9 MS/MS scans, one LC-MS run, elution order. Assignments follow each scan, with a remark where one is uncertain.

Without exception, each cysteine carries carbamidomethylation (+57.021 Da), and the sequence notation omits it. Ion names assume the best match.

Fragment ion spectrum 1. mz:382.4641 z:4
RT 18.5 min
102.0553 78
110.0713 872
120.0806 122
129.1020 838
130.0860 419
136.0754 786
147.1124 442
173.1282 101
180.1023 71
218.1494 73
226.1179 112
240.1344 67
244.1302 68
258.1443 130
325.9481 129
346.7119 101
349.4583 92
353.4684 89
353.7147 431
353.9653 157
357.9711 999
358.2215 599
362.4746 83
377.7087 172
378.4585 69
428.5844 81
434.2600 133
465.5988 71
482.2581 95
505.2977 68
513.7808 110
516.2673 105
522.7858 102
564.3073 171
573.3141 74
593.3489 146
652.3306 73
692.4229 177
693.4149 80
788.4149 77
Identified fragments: 147.1124 -> y1 | 218.1494 -> y2 | 482.2581 -> y4 | 593.3489 -> b5 | 692.4229 -> b6 | 346.7119 -> b6²⁺ | 522.7858 -> b9²⁺ | 573.3141 -> b10²⁺ | 129.1020 -> y1-H2O | 130.0860 -> y1-NH3 | 513.7808 -> b9-H2O²⁺ | 564.3073 -> b10-H2O²⁺ | 377.7087 -> prec-H2O⁴⁺ | 110.0713 -> immonium H | 136.0754 -> immonium Y
ID: HRLSVVHTNTYAK at M+1 (good, 90%)

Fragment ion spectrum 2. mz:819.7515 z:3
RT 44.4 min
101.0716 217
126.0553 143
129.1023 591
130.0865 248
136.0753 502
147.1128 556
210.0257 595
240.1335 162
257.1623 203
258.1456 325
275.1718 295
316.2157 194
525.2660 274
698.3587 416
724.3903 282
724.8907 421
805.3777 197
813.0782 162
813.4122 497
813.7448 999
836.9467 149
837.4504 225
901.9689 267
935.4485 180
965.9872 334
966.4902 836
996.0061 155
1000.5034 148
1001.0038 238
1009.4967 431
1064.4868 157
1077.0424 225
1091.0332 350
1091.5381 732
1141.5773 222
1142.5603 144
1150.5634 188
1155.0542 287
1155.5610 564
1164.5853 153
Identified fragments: 147.1128 -> y1 | 275.1718 -> y2 | 525.2660 -> y4 | 698.3587 -> b7 | 724.3903 -> b14²⁺ | 836.9467 -> b16²⁺ | 965.9872 -> b18²⁺ | 1009.4967 -> b19²⁺ | 1091.0332 -> b20²⁺ | 1155.0542 -> b21²⁺ | 129.1023 -> y1-H2O | 130.0865 -> y1-NH3 | 257.1623 -> y2-H2O | 258.1456 -> y2-NH3 | 1000.5034 -> b19-H2O²⁺ | 1001.0038 -> b19-NH3²⁺ | 813.0782 -> prec-H2O³⁺ | 813.4122 -> prec-NH3³⁺ | 240.1335 -> int. PAA | 101.0716 -> immonium Q | 136.0753 -> immonium Y | 724.8907 -> b14²⁺ 13C | 813.7448 -> prec-NH3³⁺ 13C | 837.4504 -> b16²⁺ 13C | 966.4902 -> b18²⁺ 13C | 1091.5381 -> b20²⁺ 13C | 1155.5610 -> b21²⁺ 13C
ID: RSPAASQPPVSRVNPQEESYQK at M+2 (good, 90%)

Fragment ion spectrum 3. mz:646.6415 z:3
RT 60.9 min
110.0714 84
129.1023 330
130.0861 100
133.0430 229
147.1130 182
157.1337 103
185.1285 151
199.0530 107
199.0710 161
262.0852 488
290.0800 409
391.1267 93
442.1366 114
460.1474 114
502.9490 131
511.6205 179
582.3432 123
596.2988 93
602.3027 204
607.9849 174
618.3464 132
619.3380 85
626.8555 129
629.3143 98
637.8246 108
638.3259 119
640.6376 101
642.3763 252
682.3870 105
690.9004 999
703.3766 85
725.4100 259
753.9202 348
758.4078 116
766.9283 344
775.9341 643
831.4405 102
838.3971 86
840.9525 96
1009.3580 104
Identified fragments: 147.1130 -> y1 | 642.3763 -> y11²⁺ | 690.9004 -> y12²⁺ | 290.0800 -> b2 | 391.1267 -> b3 | 129.1023 -> y1-H2O | 130.0861 -> y1-NH3 | 682.3870 -> y12-NH3²⁺ | 725.4100 -> y13-H3PO4²⁺ | 775.9341 -> y14-H3PO4²⁺ | 460.1474 -> b4-H3PO4 | 133.0430 -> a1 | 262.0852 -> a2 | 640.6376 -> prec-H2O³⁺
ID: CETS[Phospho]PPSSPRTLRLEK (good, 90%)

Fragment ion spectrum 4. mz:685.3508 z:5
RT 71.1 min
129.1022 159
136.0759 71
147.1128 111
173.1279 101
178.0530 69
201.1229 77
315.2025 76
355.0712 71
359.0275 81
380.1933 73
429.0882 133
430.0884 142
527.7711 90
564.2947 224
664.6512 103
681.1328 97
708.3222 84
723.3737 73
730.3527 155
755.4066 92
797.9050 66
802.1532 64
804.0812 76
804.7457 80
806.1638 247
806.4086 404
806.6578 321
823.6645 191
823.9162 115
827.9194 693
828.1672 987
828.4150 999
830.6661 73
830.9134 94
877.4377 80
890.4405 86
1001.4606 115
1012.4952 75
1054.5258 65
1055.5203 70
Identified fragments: 147.1128 -> y1 | 708.3222 -> y11²⁺ | 723.3737 -> y17³⁺ | 804.0812 -> y19³⁺ | 201.1229 -> b2 | 1012.4952 -> b9 | 129.1022 -> y1-H2O | 173.1279 -> a2
ID: LSQRPTAEELEQRNILKPRNEQEEQEEK at M+1 (tentative, 50%); or LSQRPTAEELEQRN[Deamidated]ILKPRNEQEEQEEK (speculative, 5%); or other (tentative, 45%)
Deamidation and a 13C precursor both add about 1 Da.

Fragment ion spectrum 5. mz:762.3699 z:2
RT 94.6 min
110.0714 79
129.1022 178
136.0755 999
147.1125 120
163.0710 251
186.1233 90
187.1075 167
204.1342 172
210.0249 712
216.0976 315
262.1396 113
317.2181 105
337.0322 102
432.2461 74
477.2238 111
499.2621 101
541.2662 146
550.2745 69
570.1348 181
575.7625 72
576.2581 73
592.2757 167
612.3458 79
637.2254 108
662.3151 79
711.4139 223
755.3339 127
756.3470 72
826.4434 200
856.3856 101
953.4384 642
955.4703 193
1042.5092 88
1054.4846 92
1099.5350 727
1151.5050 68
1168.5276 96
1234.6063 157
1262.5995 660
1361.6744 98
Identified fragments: 163.0710 -> y2 | 262.1396 -> y3 | 499.2621 -> b5 | 612.3458 -> b6 | 711.4139 -> b7 | 826.4434 -> b8 | 1042.5092 -> b10 | 1099.5350 -> b11 | 550.2745 -> b11²⁺ | 1262.5995 -> b12 | 1361.6744 -> b13 | 541.2662 -> b11-H2O²⁺ | 1234.6063 -> a12 | 187.1075 -> int. VS | 136.0755 -> immonium Y
ID: AGRVDLVDESGYVSG (firm, 99%)

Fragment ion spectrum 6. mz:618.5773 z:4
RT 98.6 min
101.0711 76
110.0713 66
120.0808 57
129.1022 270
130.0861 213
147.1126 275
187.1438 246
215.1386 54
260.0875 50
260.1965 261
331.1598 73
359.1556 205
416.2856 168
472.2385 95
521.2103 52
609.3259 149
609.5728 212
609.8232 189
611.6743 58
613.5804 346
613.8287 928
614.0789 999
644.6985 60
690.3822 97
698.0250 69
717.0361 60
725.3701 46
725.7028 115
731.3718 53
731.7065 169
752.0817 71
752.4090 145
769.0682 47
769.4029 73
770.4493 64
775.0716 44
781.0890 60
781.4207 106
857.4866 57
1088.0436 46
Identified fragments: 147.1126 -> y1 | 770.4493 -> y6 | 857.4866 -> y7 | 215.1386 -> b2 | 775.0716 -> b21³⁺ | 129.1022 -> y1-H2O | 130.0861 -> y1-NH3 | 187.1438 -> a2 | 613.5804 -> prec-H2O⁴⁺ | 101.0711 -> immonium Q | 613.8287 -> prec-H2O⁴⁺ 13C | 614.0789 -> prec-H2O⁴⁺ 13C2
ID: TLSDVEDQKELASPVSPELRQK at M+2 (tentative, 60%); or other (tentative, 40%)

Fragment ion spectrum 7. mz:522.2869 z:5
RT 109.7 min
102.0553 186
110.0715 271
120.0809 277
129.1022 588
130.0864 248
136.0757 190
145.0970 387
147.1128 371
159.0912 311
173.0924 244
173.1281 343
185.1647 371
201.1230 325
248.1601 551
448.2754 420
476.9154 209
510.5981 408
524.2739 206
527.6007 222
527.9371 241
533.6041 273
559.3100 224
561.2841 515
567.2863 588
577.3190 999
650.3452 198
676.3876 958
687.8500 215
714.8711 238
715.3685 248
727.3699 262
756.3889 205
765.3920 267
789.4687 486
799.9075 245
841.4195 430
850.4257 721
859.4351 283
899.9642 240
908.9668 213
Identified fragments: 147.1128 -> y1 | 248.1601 -> y2 | 448.2754 -> y4 | 577.3190 -> y5 | 676.3876 -> y6 | 789.4687 -> y7 | 201.1230 -> b2 | 650.3452 -> b13²⁺ | 714.8711 -> b14²⁺ | 476.9154 -> b14³⁺ | 765.3920 -> b15²⁺ | 510.5981 -> b15³⁺ | 859.4351 -> b17²⁺ | 908.9668 -> b18²⁺ | 129.1022 -> y1-H2O | 130.0864 -> y1-NH3 | 559.3100 -> y5-H2O | 756.3889 -> b15-H2O²⁺ | 799.9075 -> b16-H2O²⁺ | 850.4257 -> b17-H2O²⁺ | 899.9642 -> b18-H2O²⁺ | 173.1281 -> a2 | 102.0553 -> immonium E | 110.0715 -> immonium H | 715.3685 -> b14²⁺ 13C
ID: VTGPRLSGGHSLHETSTVLVETVTK at M+2 (good, 90%)

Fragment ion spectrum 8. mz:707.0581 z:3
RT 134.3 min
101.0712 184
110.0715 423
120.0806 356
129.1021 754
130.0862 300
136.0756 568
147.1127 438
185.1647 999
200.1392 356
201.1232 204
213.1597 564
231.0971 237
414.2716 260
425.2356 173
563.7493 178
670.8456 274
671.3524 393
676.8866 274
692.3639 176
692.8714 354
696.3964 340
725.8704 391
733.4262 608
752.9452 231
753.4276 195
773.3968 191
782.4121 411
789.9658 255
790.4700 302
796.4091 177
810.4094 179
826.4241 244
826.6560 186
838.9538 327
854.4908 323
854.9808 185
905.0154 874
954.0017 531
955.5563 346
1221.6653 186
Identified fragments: 147.1127 -> y1 | 955.5563 -> y8 | 725.8704 -> y12²⁺ | 782.4121 -> y13²⁺ | 838.9538 -> y14²⁺ | 954.0017 -> y16²⁺ | 213.1597 -> b2 | 129.1021 -> y1-H2O | 130.0862 -> y1-NH3 | 676.8866 -> y12-H3PO4²⁺ | 733.4262 -> y13-H3PO4²⁺ | 789.9658 -> y14-H3PO4²⁺ | 854.4908 -> y15-H3PO4²⁺ | 905.0154 -> y16-H3PO4²⁺ | 425.2356 -> b4-H2O | 185.1647 -> a2 | 231.0971 -> int. TE | 790.4700 -> y14-H3PO4²⁺ 13C
ID: VLTEIIASRT[Phospho]PEELRAIK (tentative, 60%); or VLTEIIAS[Phospho]RTPEELRAIK (speculative, 30%)
Too few site-determining ions to place the modification firmly.

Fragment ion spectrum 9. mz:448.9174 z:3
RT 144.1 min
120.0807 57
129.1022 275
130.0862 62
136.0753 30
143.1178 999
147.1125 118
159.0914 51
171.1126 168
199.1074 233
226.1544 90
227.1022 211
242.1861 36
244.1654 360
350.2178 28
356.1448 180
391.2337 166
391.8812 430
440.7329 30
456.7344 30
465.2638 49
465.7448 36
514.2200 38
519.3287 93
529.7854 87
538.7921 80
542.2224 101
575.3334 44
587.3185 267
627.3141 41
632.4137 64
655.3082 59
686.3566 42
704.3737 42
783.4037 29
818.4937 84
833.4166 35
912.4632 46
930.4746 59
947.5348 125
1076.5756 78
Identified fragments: 147.1125 -> y1 | 244.1654 -> y2 | 391.2337 -> y3 | 519.3287 -> y4 | 632.4137 -> y5 | 818.4937 -> y6 | 947.5348 -> y7 | 1076.5756 -> y8 | 538.7921 -> y8²⁺ | 587.3185 -> y9²⁺ | 391.8812 -> y9³⁺ | 171.1126 -> b2 | 129.1022 -> y1-H2O | 130.0862 -> y1-NH3 | 226.1544 -> y2-H2O | 465.2638 -> y7-H2O²⁺ | 529.7854 -> y8-H2O²⁺ | 143.1178 -> a2 | 199.1074 -> int. PE-CO | 227.1022 -> int. PE | 242.1861 -> int. LK | 356.1448 -> int. PEE | 542.2224 -> int. PEEW | 575.3334 -> int. WLKF | 655.3082 -> int. PEEWL | 783.4037 -> int. PEEWLK | 120.0807 -> immonium F | 159.0914 -> immonium W
ID: GLPEEWLKFPK at M+1 (firm, 99%)

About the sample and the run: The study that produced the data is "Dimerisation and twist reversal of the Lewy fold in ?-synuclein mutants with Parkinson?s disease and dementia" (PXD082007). Sample species: Homo sapiens. Sample details: material: brain; extract: sarkosyl-insoluble fraction; clinical group: Parkinson's disease; method: label-free LC-MS/MS, Q Exactive Plus. Proteolytic enzyme: trypsin. Fragmentation = HCD.